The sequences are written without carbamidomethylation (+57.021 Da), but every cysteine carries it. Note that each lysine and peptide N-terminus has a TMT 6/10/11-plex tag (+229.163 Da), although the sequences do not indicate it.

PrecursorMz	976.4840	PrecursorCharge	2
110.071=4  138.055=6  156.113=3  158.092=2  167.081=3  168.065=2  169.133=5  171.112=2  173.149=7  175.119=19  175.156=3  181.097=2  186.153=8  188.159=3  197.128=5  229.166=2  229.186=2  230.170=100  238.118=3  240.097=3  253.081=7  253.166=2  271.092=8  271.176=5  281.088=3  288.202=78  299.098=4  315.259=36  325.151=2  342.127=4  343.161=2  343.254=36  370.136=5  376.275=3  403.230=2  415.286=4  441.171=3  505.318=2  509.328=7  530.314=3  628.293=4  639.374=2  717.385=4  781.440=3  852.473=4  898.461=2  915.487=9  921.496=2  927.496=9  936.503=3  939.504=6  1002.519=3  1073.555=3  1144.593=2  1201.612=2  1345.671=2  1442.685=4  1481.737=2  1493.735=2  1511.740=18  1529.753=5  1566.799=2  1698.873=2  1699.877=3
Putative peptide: LPS[Phospho]GSGAASPTGSAVDIR (prob. 0.98)
Chemical formula: C76[13C]4H136N22[15N]O31P
Theoretical neutral mass: 1950.9615 Da
Error: -4.1 ppm
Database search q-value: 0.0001
Protein: Neuroblast differentiation-associated protein AHNAK (AHNAK, Q09666)
Residues: 208-225
Taxon: Homo sapiens
Order not fixed by the main ion series: P2-S3, G4-S5, P10-T11, G12-V15
Peak assignments:
* 158.092 = y1-NH3
* 171.112 = AV internal
* 175.119 = y1
* 230.170 = whole tag
* 271.176 = y2-NH3
* 288.202 = y2
* 315.259 = a1
* 343.161 = SPTG internal
* 343.254 = b1
* 403.230 = y3
* 509.328 = b3-H3PO4
* 717.385 = y7
* 781.440 = b7-H3PO4
* 852.473 = b8-H3PO4
* 898.461 = y9-NH3
* 915.487 = y9
* 927.496 = precursor-H3PO4^2
* 939.504 = b9-H3PO4
* 1002.519 = y10
* 1073.555 = y11
* 1144.593 = y12
* 1201.612 = y13
* 1345.671 = y15
* 1511.740 = y17-H3PO4
* 1566.799 = b16-H3PO4

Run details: The sample was prepared from Homo sapiens. Recorded for this sample: material: biliary tract cancer cells; strain: KKU-100; time: 15 min; extract: Fe(III)-IMAC phosphopeptide enrichment. Cleaved with trypsin. Instrument = Q Exactive.